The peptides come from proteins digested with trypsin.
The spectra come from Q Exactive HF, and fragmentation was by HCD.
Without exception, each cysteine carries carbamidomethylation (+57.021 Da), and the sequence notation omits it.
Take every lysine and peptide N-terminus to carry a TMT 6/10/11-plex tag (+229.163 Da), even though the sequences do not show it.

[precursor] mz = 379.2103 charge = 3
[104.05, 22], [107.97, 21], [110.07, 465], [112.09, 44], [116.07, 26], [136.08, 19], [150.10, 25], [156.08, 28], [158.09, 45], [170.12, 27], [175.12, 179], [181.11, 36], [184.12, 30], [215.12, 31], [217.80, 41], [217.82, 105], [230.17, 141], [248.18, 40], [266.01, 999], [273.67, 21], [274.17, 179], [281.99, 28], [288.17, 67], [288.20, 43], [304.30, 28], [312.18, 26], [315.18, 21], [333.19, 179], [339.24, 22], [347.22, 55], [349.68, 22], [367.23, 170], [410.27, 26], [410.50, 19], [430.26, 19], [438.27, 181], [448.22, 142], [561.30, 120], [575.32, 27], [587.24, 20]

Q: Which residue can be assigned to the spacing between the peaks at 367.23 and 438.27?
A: The separation is 71.04, consistent with alanine (A) at residue mass 71.04.

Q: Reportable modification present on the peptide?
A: No modifications to list.

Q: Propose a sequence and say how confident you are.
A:
- HAHLDTGR (almost certain, 99%)

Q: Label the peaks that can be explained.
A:
ion	m/z
y1	175.12
y3	333.19
y4	448.22
y5	561.30
y6^2	349.68
b1	367.23
b1^2	184.12
b2	438.27
b3	575.32
b3^2	288.17
y1-17	158.09
y2-17	215.12
y3-18	315.18
a1	339.24
a2	410.27
imm. H	110.07
imm. R-17	112.09
cleaved tag	230.17

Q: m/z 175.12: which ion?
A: For m/z 175.12, the assignment is y1: the last residue (R), charge 1+.

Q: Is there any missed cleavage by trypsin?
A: There are none.

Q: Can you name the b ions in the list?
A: b1, b2 and b3.